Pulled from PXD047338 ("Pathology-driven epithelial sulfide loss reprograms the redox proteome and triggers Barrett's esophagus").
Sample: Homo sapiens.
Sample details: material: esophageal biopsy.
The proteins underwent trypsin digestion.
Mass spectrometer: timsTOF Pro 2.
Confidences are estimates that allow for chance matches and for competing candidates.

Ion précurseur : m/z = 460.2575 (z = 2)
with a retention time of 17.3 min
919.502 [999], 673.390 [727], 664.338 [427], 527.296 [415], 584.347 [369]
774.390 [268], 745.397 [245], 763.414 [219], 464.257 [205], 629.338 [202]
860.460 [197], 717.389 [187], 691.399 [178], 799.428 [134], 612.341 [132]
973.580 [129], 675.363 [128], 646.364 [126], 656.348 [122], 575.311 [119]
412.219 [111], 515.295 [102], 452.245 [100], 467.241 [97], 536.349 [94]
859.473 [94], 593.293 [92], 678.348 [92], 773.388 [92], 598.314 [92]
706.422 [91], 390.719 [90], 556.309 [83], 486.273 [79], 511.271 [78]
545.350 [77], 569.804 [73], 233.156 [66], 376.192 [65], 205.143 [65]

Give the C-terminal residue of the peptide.
R = arginine.

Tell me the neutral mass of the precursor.
Taking the proton mass 1.00728 off the m/z and then multiplying by 2 gives 918.500 Da.

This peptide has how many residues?
Residues: 8.

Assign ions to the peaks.
mz,ion
464.257,y4
593.293,y5
664.338,y6
763.414,y7
527.296,b5
745.397,b7
376.192,y3-NH3
656.348,b6-H2O
919.502,precursor

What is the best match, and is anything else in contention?
RVAEAFAR (99%)

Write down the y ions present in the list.
y4, y5, y6 and y7.